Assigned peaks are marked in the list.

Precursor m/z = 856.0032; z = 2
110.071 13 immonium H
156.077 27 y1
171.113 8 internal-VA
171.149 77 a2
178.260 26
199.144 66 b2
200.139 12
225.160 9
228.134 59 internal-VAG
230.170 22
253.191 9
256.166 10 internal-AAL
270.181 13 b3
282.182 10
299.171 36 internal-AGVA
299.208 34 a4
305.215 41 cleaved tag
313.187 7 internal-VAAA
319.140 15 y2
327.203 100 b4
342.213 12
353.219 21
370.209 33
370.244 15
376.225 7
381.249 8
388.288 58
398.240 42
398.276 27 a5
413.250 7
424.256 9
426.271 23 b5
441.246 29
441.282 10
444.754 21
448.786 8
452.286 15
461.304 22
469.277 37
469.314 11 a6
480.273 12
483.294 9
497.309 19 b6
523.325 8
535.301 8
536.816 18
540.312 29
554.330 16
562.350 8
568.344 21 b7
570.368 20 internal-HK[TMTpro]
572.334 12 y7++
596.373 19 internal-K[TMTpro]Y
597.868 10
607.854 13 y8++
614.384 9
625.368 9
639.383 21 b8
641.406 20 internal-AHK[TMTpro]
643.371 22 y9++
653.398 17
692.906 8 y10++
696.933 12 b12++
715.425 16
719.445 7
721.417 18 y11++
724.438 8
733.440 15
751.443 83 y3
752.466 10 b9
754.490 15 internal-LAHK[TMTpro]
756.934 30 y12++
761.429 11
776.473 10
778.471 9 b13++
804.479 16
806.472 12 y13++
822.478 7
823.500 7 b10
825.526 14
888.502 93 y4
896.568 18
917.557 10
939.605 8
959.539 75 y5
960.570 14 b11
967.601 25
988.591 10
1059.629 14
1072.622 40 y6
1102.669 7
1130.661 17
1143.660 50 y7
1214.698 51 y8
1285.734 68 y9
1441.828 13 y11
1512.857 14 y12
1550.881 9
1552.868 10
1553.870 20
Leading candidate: VVAGVAAALAHK[TMTpro]YH
Conf.: 0.99
Modified residues: a TMTpro tag on K12 | Calculated monoisotopic mass: 1709.9902 Da | Error: +1.0 ppm | Intensity explained: 62% | Bond coverage: 13 of 13 | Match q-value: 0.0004 | Precursor neutral mass: 1709.992 Da

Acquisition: The specimen is from Mus musculus. Sample details: material: heart. The peptides result from digestion with trypsin. Tandem mass spectra were obtained on Orbitrap Fusion Lumos by means of HCD fragmentation.